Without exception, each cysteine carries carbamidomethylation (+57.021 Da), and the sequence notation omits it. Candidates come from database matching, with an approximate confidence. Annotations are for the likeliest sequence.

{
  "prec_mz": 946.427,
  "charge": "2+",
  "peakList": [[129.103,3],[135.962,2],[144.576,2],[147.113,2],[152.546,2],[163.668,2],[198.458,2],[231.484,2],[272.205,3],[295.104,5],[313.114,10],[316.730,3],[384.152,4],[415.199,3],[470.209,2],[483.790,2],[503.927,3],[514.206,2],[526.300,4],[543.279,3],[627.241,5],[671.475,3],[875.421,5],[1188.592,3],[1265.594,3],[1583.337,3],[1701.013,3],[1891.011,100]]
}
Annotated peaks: y1-H2O = 129.103, y1 = 147.113, b3-H2O = 295.104, b3 = 313.114, b4 = 384.152, y4 = 526.300, b6 = 627.241, y7 = 875.421, y10 = 1265.594
Sequence: [-17.0265]-QSNANENYIDAYHEIK
Conf.: 0.90
Molecular formula: C82H118N22O30 | Backbone bonds with an ion: 6 of 15 | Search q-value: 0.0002 | Residues the ladder does not order: Q1-N3, N5-E6, N7-I9, D10-Y12, H13-I15

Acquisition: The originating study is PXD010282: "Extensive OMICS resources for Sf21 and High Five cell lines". The study's record names Spodoptera frugiperda and Trichoplusia ni. Enzyme: trypsin. These are deconvoluted peaks, so an ion of higher charge, the precursor included, can appear at its 1+ m/z.